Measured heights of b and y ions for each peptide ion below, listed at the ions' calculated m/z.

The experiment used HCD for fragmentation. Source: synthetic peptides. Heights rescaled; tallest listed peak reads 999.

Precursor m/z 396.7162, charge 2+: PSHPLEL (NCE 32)
132.10 941 [y1]
185.09 35 [b2]
210.11 35 [b4++]
261.14 81 [y2]
266.65 163 [b5++]
322.15 999 [b3]
331.17 197 [b6++]
374.23 23 [y3]
419.20 314 [b4]
471.28 174 [y4]
532.29 441 [b5]
661.33 186 [b6]
695.37 35 [y6]

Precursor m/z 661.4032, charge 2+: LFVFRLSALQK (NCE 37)
147.11 539 [y1]
261.16 609 [b2]
275.17 180 [y2]
360.23 50 [b3]
388.26 50 [y3]
604.86 90 [y10++]
659.41 60 [y6]
663.40 150 [b5]
815.51 60 [y7]
863.51 140 [b7]
934.55 999 [b8]
962.58 170 [y8]
1047.64 699 [b9]
1061.65 310 [y9]
1175.69 300 [b10]
1208.71 190 [y10]

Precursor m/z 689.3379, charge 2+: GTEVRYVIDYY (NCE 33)
159.08 30 [b2]
182.08 280 [y1]
288.12 20 [b3]
345.14 180 [y2]
543.29 60 [b5]
706.35 90 [b6]
805.42 200 [b7]
918.50 210 [b8]
991.49 30 [y7]
1033.53 999 [b9]
1090.56 20 [y8]
1196.59 130 [b10]
1219.60 20 [y9]

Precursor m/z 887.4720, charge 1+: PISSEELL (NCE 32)
211.14 579 [b2]
245.19 50 [y2]
298.18 619 [b3]
385.21 250 [b4]
514.25 440 [b5]
643.29 999 [b6]
756.38 290 [b7]

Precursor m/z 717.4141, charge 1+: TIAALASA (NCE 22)
177.09 40 [y2]
357.21 220 [b4]
361.21 90 [y4]
432.25 110 [y5]
470.30 519 [b5]
541.33 999 [b6]
628.37 639 [b7]

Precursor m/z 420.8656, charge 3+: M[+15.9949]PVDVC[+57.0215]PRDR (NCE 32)
175.12 350 [y1]
245.10 30 [b2]
272.15 190 [y4++]
290.15 50 [y2]
344.16 30 [b3]
352.17 360 [y5++]
401.70 999 [y6++]
459.22 569 [y7++]
508.75 559 [y8++]
543.30 30 [y4]
557.28 529 [y9++]
703.33 30 [y5]
802.40 20 [y6]
917.43 20 [y7]

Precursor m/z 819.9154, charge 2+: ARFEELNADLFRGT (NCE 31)
120.07 50 [y1]
177.09 20 [y2]
228.15 130 [b2]
333.19 70 [y3]
375.21 20 [b3]
430.72 30 [b7++]
480.26 70 [y4]
504.26 170 [b4]
523.75 70 [b9++]
580.29 30 [b10++]
593.34 999 [y5]
633.30 200 [b5]
706.35 20 [y12++]
708.37 110 [y6]
731.88 420 [b12++]
746.38 80 [b6]
760.39 100 [b13++]
779.40 110 [y7]
784.40 40 [y13++]
860.43 70 [b7]
931.46 70 [b8]
1006.53 210 [y9]
1046.49 899 [b9]
1135.57 150 [y10]
1159.57 170 [b10]
1264.62 80 [y11]
1306.64 110 [b11]
1411.69 170 [y12]

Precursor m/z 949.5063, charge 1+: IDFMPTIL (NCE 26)
229.12 30 [b2]
245.19 90 [y2]
346.23 20 [y3]
376.19 390 [b3]
443.29 999 [y4]
507.23 90 [b4]
574.33 70 [y5]
705.33 90 [b6]
818.41 110 [b7]

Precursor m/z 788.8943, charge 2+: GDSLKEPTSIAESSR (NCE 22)
260.09 50 [b3]
349.18 90 [y3]
373.17 180 [b4]
501.27 140 [b5]
549.26 90 [y5]
602.81 230 [y11++]
630.31 659 [b6]
659.35 60 [y12++]
702.87 909 [y13++]
749.38 110 [y7]
760.38 40 [y14++]
947.48 999 [y9]
1028.53 60 [b10]
1076.52 559 [y10]
1204.62 100 [y11]
1228.61 50 [b12]